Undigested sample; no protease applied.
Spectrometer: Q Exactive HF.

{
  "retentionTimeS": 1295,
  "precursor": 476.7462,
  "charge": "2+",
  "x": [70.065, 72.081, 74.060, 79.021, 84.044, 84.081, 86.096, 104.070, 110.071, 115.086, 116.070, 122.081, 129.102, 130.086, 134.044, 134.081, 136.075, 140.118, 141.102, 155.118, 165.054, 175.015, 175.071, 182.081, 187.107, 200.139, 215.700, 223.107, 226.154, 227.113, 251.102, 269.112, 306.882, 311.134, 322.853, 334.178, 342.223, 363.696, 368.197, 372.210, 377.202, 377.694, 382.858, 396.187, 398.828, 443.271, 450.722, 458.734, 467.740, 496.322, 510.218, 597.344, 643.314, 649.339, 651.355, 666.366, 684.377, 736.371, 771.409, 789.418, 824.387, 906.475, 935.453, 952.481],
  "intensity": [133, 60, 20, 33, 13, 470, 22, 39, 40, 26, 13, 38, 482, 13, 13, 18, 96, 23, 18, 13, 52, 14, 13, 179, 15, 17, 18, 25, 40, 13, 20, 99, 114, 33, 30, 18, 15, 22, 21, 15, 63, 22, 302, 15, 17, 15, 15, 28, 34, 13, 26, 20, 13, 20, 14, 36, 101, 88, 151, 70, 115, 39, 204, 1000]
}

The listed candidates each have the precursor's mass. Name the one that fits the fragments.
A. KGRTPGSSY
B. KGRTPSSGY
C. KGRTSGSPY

Choice A, KGRTPGSSY. Per candidate, the matched b and y ions number 9 for A, 6 for B and 6 for C.

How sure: 99%
Assignments:
- y1, 182.081
- y2, 269.112
- y5, 510.218
- y8, 824.387
- b3, 342.223
- b4, 443.271
- b6, 597.344
- b7, 684.377
- b8, 771.409
- y2-H2O, 251.102
- b7-H2O, 666.366
- b7-NH3 2+, 334.178
- b8-H2O 2+, 377.202
- b8-NH3 2+, 377.694
- parent-H2O 2+, 467.740
- parent, 952.481
- imm. P, 70.065
- imm. T, 74.060
- imm. K-NH3, 84.081
- imm. Y, 136.075